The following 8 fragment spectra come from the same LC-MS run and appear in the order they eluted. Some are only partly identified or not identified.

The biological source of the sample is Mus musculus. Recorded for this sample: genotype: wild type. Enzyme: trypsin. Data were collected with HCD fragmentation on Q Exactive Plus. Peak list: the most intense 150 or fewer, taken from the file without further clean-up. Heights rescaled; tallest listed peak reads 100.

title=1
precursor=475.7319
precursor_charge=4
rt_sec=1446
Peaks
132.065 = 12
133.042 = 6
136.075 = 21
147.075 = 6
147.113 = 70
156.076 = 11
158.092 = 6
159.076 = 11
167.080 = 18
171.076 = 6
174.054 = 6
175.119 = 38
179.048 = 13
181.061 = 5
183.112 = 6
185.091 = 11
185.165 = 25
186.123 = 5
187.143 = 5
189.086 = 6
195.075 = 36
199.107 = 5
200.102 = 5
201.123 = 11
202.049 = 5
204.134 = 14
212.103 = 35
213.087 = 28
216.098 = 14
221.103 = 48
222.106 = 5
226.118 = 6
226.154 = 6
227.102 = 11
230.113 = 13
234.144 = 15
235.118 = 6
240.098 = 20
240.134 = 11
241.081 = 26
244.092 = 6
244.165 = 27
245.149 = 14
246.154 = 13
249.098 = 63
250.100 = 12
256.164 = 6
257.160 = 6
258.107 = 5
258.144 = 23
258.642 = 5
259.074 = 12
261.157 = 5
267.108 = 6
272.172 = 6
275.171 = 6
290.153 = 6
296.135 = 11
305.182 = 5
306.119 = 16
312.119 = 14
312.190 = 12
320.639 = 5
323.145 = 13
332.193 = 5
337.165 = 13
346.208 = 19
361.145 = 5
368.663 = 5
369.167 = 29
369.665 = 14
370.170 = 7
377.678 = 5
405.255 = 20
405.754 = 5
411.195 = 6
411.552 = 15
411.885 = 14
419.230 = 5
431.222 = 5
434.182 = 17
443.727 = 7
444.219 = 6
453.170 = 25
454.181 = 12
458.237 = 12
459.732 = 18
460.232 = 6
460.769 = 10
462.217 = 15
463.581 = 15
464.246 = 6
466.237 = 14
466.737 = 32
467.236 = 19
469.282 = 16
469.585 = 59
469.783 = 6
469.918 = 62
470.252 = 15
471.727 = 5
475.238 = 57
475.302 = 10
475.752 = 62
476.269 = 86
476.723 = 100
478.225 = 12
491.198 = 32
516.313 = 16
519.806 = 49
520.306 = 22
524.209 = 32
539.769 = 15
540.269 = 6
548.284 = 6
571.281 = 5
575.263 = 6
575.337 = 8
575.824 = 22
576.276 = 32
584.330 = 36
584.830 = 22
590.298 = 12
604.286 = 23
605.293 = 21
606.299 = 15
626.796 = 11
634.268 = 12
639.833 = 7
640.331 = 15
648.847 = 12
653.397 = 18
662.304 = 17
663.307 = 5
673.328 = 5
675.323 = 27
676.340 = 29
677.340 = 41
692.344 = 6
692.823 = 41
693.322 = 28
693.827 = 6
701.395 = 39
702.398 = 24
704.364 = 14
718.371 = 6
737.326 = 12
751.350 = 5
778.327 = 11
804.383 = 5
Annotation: y1 = 147.113; y2 = 234.144; y3 = 305.182; y4 = 419.230; y5^2 = 258.642; y12^2 = 640.331; b3 = 453.170; b4 = 524.209; b12^2 = 692.823; b12^3 = 462.217; b2-H2O = 306.119; b10-H2O^2 = 576.276; b11-H2O^2 = 626.796; a2 = 296.135; b12^2 iso1 = 693.322; b12^2 iso2 = 693.827
Ranking:
* (cam)-HEEAPGHRPTTNPNASK (20%)
* HEE(cam)APGHRPTTNPNASK (10%)
* H(cam)EEAPGHRPTTNPNASK (5%)

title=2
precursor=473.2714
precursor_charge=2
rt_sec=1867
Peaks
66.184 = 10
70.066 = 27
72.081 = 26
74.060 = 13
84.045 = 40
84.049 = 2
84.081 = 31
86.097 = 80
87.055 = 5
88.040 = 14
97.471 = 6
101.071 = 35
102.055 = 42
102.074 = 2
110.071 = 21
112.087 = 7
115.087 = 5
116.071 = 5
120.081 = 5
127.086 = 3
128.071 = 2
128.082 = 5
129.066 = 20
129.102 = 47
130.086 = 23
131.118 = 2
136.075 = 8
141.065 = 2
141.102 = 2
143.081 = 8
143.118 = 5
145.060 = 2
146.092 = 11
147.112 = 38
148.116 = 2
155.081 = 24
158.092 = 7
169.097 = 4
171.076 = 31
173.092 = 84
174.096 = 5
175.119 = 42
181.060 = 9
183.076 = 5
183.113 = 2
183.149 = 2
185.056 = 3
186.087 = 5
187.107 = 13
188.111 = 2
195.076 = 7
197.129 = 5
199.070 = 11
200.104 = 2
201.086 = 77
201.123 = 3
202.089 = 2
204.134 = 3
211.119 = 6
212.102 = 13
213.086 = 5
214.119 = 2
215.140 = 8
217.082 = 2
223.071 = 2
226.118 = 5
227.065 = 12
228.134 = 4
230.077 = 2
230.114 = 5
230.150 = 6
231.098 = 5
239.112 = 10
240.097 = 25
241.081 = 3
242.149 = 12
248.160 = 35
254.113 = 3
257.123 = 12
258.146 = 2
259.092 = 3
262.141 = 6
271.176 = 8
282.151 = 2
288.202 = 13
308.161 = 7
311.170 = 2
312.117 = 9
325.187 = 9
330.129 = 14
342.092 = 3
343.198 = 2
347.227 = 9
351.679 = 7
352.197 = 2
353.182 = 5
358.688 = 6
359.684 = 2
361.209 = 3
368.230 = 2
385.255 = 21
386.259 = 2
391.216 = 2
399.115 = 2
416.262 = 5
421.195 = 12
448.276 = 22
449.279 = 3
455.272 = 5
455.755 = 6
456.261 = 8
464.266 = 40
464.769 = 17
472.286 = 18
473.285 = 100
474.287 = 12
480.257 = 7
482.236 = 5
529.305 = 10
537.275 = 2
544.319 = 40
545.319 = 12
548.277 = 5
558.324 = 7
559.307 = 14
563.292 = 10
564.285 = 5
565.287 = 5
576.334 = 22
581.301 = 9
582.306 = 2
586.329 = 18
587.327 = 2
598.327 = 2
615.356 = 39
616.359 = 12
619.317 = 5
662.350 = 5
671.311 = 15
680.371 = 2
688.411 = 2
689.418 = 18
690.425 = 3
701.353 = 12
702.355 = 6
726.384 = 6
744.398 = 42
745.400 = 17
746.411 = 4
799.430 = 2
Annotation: y1 = 147.112; y2 = 248.160; y3 = 347.227; y4 = 448.276; y5 = 576.334; y6 = 689.418; b2 = 257.123; b7 = 799.430; y1-H2O = 129.102; y1-NH3 = 130.086; y2-H2O = 230.150; y5-H2O = 558.324; y5-NH3 = 559.307; b2-H2O = 239.112; b2-NH3 = 240.097; b3-H2O = 352.197; b3-NH3 = 353.182; b4-H2O = 480.257; b5-H2O = 581.301; b6-H2O = 680.371; a1 = 101.071; parent-H2O^2 = 464.266; int. IQT-H2O = 325.187; int. IQT = 343.198; imm V = 72.081; imm T = 74.060; imm Q-NH3 = 84.045; imm K-NH3 = 84.081; imm L/I = 86.097; a1 iso1 = 102.074; y1 iso1 = 148.116; y4 iso1 = 449.279; parent-H2O^2 iso1 = 464.769; b5-H2O iso1 = 582.306; y6 iso1 = 690.425
Ranking:
* QQIQTVTK (99%)
Monoisotopic mass: 944.5291 Da | Mass error: -0.9 ppm | Backbone bonds with an ion: 6 of 7

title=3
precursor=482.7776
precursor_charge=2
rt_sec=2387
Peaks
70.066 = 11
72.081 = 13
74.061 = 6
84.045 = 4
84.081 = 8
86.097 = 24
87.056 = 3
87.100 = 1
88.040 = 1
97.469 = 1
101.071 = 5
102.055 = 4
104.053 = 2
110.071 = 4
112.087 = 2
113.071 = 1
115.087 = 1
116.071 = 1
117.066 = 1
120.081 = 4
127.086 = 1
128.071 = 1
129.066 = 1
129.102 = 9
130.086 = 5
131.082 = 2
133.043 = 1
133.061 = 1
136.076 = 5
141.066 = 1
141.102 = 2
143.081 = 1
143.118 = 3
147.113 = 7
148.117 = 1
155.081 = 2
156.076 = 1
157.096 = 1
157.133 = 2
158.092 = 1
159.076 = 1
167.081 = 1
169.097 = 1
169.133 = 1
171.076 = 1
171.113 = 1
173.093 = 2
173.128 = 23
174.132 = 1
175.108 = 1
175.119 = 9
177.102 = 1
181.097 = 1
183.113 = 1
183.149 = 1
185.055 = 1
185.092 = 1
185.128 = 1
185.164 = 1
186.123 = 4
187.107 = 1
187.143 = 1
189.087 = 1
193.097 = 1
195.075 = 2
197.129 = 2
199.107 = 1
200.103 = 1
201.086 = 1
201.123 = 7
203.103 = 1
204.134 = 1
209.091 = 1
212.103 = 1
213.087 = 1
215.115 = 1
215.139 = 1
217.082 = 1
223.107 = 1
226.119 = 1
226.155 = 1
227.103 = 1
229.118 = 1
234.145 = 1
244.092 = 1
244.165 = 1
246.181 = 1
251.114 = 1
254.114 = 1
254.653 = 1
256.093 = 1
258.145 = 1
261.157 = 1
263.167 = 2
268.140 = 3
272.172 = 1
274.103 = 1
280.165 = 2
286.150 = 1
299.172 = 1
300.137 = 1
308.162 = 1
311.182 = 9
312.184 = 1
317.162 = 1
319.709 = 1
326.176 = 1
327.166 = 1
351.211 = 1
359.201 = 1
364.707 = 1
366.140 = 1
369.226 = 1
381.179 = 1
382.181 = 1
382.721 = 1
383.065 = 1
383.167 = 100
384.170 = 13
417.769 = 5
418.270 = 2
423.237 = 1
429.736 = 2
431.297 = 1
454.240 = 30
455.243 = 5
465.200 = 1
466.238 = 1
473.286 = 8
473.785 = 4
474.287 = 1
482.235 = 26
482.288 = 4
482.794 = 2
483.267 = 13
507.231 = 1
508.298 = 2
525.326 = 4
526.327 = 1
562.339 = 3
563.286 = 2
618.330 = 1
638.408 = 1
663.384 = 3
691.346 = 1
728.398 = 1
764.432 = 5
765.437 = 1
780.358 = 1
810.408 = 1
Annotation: y1 = 147.113; y2 = 246.181; y3 = 431.297; y4 = 562.339; y5 = 663.384; y6 = 764.432; y6^2 = 382.721; b2 = 201.123; y1-H2O = 129.102; y1-NH3 = 130.086; b2-H2O = 183.113; a2 = 173.128; imm V = 72.081; imm T = 74.061; imm K-NH3 = 84.081; imm L/I = 86.097; imm M = 104.053; imm L/I iso1 = 87.100; y1 iso1 = 148.117; a2 iso1 = 174.132; y6 iso1 = 765.437
Ranking:
* SLTTMK(cam)VK (70%)

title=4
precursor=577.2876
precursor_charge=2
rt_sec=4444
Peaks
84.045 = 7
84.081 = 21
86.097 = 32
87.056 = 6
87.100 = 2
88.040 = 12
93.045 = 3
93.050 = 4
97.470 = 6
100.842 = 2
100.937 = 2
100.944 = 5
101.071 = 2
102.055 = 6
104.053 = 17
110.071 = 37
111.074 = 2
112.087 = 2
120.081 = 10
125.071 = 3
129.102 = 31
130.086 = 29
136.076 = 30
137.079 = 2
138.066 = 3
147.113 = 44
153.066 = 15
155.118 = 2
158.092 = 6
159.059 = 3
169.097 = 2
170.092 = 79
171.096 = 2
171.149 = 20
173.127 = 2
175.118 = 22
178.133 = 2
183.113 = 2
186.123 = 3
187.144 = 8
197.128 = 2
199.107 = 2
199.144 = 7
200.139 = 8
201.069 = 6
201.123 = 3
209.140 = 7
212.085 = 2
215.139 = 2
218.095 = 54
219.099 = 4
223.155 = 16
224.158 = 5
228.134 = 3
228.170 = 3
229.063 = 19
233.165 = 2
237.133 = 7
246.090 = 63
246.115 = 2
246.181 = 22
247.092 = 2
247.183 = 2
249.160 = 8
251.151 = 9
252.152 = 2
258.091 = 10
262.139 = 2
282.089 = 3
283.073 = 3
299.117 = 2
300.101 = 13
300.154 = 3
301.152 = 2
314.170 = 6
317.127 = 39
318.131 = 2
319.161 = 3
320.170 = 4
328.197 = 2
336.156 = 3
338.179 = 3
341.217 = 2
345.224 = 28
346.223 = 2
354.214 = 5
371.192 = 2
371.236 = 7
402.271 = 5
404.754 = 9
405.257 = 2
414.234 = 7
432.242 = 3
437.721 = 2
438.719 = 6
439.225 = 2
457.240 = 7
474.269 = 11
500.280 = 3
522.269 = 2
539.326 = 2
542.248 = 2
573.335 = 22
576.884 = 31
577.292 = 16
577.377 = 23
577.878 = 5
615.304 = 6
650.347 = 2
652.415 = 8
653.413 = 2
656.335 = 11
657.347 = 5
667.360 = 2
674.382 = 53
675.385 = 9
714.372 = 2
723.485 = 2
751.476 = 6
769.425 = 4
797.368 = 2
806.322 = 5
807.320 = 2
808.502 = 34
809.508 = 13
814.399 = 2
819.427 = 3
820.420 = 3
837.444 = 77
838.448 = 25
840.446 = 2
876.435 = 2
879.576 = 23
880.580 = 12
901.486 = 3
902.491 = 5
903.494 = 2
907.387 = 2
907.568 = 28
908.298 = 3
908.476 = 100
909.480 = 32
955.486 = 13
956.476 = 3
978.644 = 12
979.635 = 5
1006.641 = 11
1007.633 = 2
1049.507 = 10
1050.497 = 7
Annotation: y1 = 175.118; y3 = 345.224; y4 = 474.269; y5 = 573.335; y6 = 674.382; y7 = 837.444; y8 = 908.476; b2 = 246.090; b3 = 317.127; y1-NH3 = 158.092; y3-NH3 = 328.197; y4-NH3 = 457.240; y7-H2O = 819.427; y7-NH3 = 820.420; b2-NH3 = 229.063; b3-H2O = 299.117; b3-NH3 = 300.101; a1 = 87.056; a2 = 218.095; int. TV-CO = 173.127; int. TV-H2O = 183.113; int. TV = 201.123; int. EGI = 300.154; int. AYT = 336.156; imm E-H2O = 84.045; imm L/I = 86.097; imm E = 102.055; imm M = 104.053; imm R-NH3 = 112.087; imm Y = 136.076; imm L/I iso1 = 87.100; imm Y iso1 = 137.079; a2 iso1 = 219.099; b2 iso1 = 247.092; b3 iso1 = 318.131; y6 iso1 = 675.385; y7 iso1 = 838.448; y8 iso1 = 909.480
Ranking:
* NMAYTVEGIR (99%)
Monoisotopic mass: 1152.5597 Da | Mass error: +0.8 ppm | Backbone bonds with an ion: 7 of 9

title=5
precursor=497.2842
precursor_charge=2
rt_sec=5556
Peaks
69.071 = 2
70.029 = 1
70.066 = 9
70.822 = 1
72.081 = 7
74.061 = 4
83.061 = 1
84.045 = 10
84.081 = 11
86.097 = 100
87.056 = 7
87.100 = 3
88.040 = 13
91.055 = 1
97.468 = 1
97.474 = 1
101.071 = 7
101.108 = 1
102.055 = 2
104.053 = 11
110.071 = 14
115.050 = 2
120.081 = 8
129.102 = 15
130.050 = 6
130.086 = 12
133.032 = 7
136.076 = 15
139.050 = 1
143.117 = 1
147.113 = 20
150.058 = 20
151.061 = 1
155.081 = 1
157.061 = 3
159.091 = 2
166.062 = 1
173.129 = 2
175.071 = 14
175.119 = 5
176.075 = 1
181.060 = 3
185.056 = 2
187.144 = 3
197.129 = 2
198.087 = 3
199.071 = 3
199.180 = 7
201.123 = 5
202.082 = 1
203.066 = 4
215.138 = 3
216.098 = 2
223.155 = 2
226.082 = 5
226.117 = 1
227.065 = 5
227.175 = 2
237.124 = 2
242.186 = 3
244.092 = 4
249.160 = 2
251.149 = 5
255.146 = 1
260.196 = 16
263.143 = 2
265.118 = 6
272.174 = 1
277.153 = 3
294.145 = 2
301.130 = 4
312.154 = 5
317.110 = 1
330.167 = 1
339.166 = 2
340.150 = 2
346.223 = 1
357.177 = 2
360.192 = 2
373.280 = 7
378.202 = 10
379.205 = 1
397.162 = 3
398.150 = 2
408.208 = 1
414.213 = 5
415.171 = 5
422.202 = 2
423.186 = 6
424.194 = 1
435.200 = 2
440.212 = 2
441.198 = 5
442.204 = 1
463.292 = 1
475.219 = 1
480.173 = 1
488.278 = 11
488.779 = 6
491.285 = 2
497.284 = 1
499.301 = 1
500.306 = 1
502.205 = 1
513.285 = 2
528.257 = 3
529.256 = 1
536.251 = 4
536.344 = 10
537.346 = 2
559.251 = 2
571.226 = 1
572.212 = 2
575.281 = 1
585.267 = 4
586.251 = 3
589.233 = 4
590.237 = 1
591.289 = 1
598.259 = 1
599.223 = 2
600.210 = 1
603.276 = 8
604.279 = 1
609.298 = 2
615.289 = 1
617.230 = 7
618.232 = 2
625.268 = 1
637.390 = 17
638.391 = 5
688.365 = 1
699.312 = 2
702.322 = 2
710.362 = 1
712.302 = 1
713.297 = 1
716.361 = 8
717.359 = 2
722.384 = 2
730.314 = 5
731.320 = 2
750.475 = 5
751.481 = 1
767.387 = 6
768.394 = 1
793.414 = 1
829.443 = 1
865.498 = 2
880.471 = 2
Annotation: y1 = 147.113; y2 = 260.196; y3 = 373.280; y4 = 536.344; y5 = 637.390; y6 = 750.475; y7 = 865.498; b2 = 244.092; b3 = 357.177; y1-H2O = 129.102; y1-NH3 = 130.086; y2-H2O = 242.186; b2-H2O = 226.082; b2-NH3 = 227.065; b3-H2O = 339.166; b3-NH3 = 340.150; b4-H2O = 440.212; b4-NH3 = 441.198; b5-H2O = 603.276; b6-H2O = 716.361; b7-H2O = 829.443; a1 = 101.071; a2 = 216.098; parent-H2O^2 = 488.278; parent^2 = 497.284; int. IT-CO = 187.144; int. IT-H2O = 197.129; int. LL-CO = 199.180; int. IT = 215.138; int. LL = 227.175; int. TY-CO = 237.124; int. YL-CO = 249.160; int. TY = 265.118; int. YL = 277.153; int. N(deam)IT-H2O = 312.154; int. N(deam)IT = 330.167; int. ITY-H2O = 360.192; int. ITY = 378.202; int. ITYL = 491.285; imm T = 74.061; imm Q-NH3 = 84.045; imm K-NH3 = 84.081; imm L/I = 86.097; imm K = 101.108; imm Y = 136.076; imm L/I iso1 = 87.100; int. ITY iso1 = 379.205; b4-NH3 iso1 = 442.204; parent-H2O^2 iso1 = 488.779; y4 iso1 = 537.346; b5-H2O iso1 = 604.279; y5 iso1 = 638.391; b6-H2O iso1 = 717.359; y6 iso1 = 751.481
Ranking:
* QN(deam)ITYLLK (90%)
* Q(deam)NITYLLK (5%)
Monoisotopic mass: 992.5542 Da | Mass error: -0.4 ppm | Backbone bonds with an ion: 7 of 7

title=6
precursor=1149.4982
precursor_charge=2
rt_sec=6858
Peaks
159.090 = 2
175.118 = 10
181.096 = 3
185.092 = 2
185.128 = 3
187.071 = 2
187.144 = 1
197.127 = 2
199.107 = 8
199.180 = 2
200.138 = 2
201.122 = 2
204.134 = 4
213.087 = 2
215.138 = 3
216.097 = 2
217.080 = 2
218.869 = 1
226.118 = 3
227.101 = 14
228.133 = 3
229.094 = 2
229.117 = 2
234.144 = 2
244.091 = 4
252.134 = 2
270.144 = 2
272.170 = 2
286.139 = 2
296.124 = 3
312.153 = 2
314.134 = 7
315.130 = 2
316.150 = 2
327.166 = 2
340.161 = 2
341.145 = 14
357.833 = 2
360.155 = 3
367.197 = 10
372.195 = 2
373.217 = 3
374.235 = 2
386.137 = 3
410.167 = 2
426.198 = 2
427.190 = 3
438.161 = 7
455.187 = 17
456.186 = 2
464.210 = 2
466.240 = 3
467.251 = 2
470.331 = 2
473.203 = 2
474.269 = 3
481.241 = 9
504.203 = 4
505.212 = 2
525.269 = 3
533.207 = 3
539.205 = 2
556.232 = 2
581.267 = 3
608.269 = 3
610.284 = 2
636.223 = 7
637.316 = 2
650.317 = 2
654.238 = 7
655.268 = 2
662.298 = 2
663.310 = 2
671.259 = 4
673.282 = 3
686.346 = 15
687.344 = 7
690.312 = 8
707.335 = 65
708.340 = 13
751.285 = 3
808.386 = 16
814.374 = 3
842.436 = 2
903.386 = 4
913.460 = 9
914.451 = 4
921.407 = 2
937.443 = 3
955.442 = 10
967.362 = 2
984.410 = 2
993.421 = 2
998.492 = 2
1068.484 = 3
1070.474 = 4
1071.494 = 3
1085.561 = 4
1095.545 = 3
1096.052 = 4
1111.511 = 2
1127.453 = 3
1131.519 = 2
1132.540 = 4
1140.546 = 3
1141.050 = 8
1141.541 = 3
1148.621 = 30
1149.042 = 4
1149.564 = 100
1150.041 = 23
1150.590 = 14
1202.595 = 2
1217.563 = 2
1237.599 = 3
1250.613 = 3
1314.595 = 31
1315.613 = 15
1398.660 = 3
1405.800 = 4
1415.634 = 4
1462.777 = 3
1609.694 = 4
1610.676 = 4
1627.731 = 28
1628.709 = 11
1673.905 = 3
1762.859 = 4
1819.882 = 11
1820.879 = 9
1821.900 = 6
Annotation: none
Ranking: not identified

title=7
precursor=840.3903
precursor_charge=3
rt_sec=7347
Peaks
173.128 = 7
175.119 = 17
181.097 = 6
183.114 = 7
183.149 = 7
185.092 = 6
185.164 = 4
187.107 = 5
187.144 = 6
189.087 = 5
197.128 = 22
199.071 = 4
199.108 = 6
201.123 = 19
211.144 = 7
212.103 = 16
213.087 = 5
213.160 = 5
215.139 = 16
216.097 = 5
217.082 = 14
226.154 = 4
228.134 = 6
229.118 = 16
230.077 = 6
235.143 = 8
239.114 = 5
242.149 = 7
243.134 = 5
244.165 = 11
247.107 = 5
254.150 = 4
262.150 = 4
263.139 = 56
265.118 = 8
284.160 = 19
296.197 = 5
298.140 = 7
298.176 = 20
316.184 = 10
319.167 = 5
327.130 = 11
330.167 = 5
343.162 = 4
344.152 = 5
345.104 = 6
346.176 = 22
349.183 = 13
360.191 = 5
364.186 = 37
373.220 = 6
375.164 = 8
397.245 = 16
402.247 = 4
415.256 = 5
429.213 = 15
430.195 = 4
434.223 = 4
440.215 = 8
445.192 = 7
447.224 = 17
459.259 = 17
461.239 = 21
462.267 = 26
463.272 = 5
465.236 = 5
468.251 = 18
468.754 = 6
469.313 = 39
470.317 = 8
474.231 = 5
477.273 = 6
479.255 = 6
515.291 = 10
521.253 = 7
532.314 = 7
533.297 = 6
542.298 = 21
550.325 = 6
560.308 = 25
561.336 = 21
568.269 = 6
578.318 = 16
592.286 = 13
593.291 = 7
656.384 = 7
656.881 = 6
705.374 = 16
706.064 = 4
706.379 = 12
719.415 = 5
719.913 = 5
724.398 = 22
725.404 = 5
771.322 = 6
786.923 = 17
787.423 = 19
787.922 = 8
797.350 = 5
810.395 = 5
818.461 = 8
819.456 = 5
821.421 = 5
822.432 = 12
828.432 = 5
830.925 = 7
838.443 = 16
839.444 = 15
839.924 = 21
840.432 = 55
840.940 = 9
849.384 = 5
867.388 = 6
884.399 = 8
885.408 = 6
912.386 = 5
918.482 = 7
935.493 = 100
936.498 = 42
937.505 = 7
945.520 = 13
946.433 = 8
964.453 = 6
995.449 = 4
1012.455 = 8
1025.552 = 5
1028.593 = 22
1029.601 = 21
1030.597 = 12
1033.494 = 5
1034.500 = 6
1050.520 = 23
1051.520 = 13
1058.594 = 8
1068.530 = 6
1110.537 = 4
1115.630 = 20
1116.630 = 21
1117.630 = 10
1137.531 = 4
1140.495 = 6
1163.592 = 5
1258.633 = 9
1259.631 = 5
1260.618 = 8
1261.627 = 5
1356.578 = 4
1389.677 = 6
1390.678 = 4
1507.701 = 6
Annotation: y1 = 175.119; y2 = 262.150; y3 = 349.183; y4 = 462.267; y5 = 561.336; y6 = 724.398; y7 = 838.443; y8 = 935.493; y8^2 = 468.251; y9 = 1050.520; y14 = 1507.701; b2 = 217.082; b3 = 330.167; b4 = 445.192; b7 = 771.322; b8 = 884.399; b9 = 1012.455; y7-NH3 = 821.421; y9-NH3 = 1033.494; y11-H2O = 1260.618; b2-H2O = 199.071; a2 = 189.087; int. GGD = 230.077; int. PDN = 327.130; int. DNL = 343.162; int. GGDD = 345.104; int. PNY = 375.164; int. PDNL = 440.215; int. PNYV = 474.231; int. PDNLQ = 568.269; y4 iso1 = 463.272; y8^2 iso1 = 468.754; y6 iso1 = 725.404; y7 iso1 = 839.444; b8 iso1 = 885.408; y8 iso1 = 936.498; y8 iso2 = 937.505; y9-NH3 iso1 = 1034.500; y9 iso1 = 1051.520; y11-H2O iso1 = 1261.627
Ranking:
* TDLN(deam)PDNLQGGDDLDPNYVLSSR (95%)
Monoisotopic mass: 2518.1460 Da | Mass error: +1.2 ppm | Backbone bonds with an ion: 15 of 22

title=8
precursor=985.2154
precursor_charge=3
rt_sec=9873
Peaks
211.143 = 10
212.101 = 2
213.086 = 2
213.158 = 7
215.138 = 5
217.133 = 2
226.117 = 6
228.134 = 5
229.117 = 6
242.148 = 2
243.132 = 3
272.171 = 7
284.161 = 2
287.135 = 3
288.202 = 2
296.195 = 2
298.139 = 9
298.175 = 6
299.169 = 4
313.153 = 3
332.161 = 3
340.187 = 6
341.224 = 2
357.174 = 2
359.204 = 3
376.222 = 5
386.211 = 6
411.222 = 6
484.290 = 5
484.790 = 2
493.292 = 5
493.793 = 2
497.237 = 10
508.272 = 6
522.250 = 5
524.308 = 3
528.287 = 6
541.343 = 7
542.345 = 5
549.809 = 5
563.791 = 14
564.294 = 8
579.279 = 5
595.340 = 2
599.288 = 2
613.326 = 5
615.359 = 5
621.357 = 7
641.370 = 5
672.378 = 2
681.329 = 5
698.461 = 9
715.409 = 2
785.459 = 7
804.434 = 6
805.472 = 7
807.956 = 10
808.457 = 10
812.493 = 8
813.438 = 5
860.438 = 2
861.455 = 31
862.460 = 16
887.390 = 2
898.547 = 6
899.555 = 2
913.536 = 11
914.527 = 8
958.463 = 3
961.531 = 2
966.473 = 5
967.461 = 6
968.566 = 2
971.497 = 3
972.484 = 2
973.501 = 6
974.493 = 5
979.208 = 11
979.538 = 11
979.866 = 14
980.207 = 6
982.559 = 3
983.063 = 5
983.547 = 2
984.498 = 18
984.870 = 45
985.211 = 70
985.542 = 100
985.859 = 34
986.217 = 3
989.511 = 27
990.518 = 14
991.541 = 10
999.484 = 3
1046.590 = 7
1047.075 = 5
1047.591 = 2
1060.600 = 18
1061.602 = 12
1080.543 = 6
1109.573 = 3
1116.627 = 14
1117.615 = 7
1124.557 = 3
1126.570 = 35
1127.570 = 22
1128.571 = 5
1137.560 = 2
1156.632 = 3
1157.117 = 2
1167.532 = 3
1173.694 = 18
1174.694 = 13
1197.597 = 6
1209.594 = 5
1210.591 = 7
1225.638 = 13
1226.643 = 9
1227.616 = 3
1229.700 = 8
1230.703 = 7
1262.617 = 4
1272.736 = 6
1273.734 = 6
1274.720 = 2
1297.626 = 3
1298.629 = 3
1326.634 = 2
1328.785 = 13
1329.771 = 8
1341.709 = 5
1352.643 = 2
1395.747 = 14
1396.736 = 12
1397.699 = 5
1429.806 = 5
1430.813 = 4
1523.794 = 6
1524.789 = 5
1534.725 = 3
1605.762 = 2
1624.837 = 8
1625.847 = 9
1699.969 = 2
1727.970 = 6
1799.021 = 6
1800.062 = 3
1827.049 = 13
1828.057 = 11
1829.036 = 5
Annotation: y2 = 272.171; y3 = 386.211; y5 = 528.287; y6 = 641.370; y7 = 804.434; y8 = 861.455; y9 = 989.511; y10 = 1126.570; y10^2 = 563.791; y11 = 1225.638; y11^2 = 613.326; y13 = 1395.747; y14 = 1523.794; y15 = 1624.837; b3 = 341.224; b6 = 672.378; b7 = 785.459; b8 = 898.547; b9^2 = 493.292; b10 = 1116.627; b11 = 1229.700; b11^2 = 615.359; b12 = 1328.785; b13 = 1429.806; b13^2 = 715.409; b15^2 = 807.956; b16 = 1727.970; b17 = 1827.049; b18^2 = 982.559; b19^2 = 1046.590; b21^2 = 1156.632; y9-NH3 = 972.484; b9-NH3 = 968.566; b9-H2O^2 = 484.290; b10-H2O^2 = 549.809; parent-NH3^3 = 979.208; parent^3 = 984.870; int. LP = 211.143; int. NP = 212.101; int. LV = 213.158; int. TQG = 287.135; int. QGL = 299.169; int. PFS = 332.161; b9-H2O^2 iso1 = 484.790; b9^2 iso1 = 493.793; y10^2 iso1 = 564.294; b15^2 iso1 = 808.457; y8 iso1 = 862.460; b8 iso1 = 899.555; parent-NH3^3 iso1 = 979.538; parent-NH3^3 iso2 = 979.866; parent-NH3^3 iso3 = 980.207; b18^2 iso1 = 983.063; parent^3 iso1 = 985.211; parent^3 iso2 = 985.542; y9 iso1 = 990.518; y10 iso1 = 1127.570; y10 iso2 = 1128.571; y11 iso1 = 1226.643; b11 iso1 = 1230.703; b13 iso1 = 1430.813; y14 iso1 = 1524.789; y15 iso1 = 1625.847; b17 iso1 = 1828.057
Ranking:
* RALPFSLISMLVTQGLVHQGYLAANPR with an M+1 precursor (99%)
Monoisotopic mass: 2951.6168 Da | Backbone bonds with an ion: 20 of 26